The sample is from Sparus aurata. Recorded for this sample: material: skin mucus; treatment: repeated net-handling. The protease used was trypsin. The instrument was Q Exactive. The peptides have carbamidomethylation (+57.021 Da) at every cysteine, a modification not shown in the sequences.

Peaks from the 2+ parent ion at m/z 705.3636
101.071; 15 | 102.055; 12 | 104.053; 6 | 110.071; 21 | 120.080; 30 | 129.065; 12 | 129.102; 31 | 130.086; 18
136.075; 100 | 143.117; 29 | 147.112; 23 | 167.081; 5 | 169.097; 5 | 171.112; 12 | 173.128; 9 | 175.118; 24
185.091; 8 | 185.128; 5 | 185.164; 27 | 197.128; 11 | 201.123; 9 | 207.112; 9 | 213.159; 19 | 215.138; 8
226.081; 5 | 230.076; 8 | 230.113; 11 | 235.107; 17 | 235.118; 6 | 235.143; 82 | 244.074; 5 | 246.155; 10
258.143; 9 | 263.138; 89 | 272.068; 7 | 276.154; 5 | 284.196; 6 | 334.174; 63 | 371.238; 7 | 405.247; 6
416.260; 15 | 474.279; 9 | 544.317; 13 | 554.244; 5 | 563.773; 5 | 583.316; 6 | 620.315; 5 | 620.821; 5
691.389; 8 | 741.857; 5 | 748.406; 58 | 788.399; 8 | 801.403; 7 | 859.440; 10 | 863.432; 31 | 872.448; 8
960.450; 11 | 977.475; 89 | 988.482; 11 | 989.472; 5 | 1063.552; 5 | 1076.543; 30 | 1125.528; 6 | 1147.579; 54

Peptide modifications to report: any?
Nope.

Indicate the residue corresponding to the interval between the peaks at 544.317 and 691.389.
Gap of 147.072 observed, consistent with residue mass 147.068 for phenylalanine (F).

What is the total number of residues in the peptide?
Length: 13 residues.

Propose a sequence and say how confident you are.
  VYAVNDGFQGLAR	near certain, 99%

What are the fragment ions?
immonium Q at 101.071 | immonium F at 120.080 | immonium Y at 136.075 | int AV-CO at 143.117 | int AV at 171.112 | y1+ at 175.118 | int LA at 185.128 | int YA-CO at 207.112 | int ND at 230.076 | int YA at 235.107 | a2+ at 235.143 | y2+ at 246.155 | b2+ at 263.138 | b3+ at 334.174 | y4+ at 416.260 | y5+ at 544.317 | y6+ at 691.389 | y7+ at 748.406 | y8+ at 863.432 | y9-NH3+ at 960.450 | y9+ at 977.475 | y10+ at 1076.543 | y11+ at 1147.579

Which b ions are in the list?
b2 and b3.

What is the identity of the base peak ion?
m/z 136.075: immonium Y, the immonium ion of tyrosine.

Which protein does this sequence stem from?
ATP-dependent 6-phosphofructokinase (PFKL, A0A671Z490), residues 434 to 446; it is shared, with other genes numbering 1.

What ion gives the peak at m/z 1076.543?
m/z 1076.543 = y10+; the last 10 residues (VNDGFQGLAR), charge 1+.